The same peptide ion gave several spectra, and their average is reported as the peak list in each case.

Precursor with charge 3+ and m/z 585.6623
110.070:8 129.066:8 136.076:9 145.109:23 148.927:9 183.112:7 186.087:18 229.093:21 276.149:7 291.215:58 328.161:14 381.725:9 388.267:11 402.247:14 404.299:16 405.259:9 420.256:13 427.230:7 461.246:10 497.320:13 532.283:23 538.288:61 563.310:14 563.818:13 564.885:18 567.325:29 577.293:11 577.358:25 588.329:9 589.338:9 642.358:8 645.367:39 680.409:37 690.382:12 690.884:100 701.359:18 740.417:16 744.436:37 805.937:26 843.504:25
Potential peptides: {"(+144.10)-MVPSK(+144.10)EDIFEK(+144.10)": "very strong, 99%"}
Bond coverage: 7 of 10
Explained peaks:
110.070 8 unassigned
129.066 8 unassigned
136.076 9 unassigned
145.109 23 intact tag
148.927 9 unassigned
183.112 7 unassigned
186.087 18 unassigned
229.093 21 unassigned
276.149 7 b1+
291.215 58 y1+
328.161 14 unassigned
381.725 9 unassigned
388.267 11 unassigned
402.247 14 y2-H2O+
404.299 16 unassigned
405.259 9 unassigned
420.256 13 y2+
427.230 7 unassigned
461.246 10 unassigned
497.320 13 unassigned
532.283 23 unassigned
538.288 61 b7++
563.310 14 unassigned
563.818 13 unassigned
564.885 18 unassigned
567.325 29 y3+
577.293 11 unassigned
577.358 25 unassigned
588.329 9 unassigned
589.338 9 unassigned
642.358 8 y8++
645.367 39 unassigned
680.409 37 y4+
690.382 12 unassigned
690.884 100 y9++
701.359 18 internal PSK(+144.10)ED
740.417 16 y10++
744.436 37 unassigned
805.937 26 unassigned
843.504 25 unassigned

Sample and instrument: The sample is from Plasmodium falciparum. How were the ions fragmented? By HCD.